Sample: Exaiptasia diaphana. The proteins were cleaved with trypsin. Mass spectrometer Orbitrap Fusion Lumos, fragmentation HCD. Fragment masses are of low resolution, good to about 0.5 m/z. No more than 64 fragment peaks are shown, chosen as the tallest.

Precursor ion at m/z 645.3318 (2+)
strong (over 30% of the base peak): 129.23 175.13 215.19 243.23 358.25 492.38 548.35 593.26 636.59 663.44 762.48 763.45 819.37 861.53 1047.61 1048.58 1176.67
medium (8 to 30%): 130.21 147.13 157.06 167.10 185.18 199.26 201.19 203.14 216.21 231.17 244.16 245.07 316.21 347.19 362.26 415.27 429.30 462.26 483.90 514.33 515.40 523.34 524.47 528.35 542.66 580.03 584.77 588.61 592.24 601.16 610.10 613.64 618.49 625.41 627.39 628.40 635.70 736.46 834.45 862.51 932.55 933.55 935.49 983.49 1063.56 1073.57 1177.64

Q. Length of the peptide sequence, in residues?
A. 12 residues long.

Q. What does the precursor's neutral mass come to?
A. M = (m/z − 1.00728) × 2 = 1288.649 Da.

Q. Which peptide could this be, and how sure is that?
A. IEDAVVDGESKK [0.99]

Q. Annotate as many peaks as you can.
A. 147.13 y1, 362.26 y3, 548.35 y5, 663.44 y6, 762.48 y7, 861.53 y8, 932.55 y9, 1047.61 y10, 1176.67 y11, 243.23 b2, 358.25 b3, 429.30 b4, 528.35 b5, 627.39 b6, 129.23 y1-H2O, 215.19 a2, 636.59 p-H2O 2+, 763.45 y7 isotope, 862.51 y8 isotope, 933.55 y9 isotope, 1048.58 y10 isotope, 1177.64 y11 isotope

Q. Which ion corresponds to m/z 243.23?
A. At m/z 243.23 the ion is b2, which denotes the first 2 residues (IE), charge 1+.

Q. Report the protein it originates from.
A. Failed axon connections protein (A0A913XQ18), residues 42 to 53.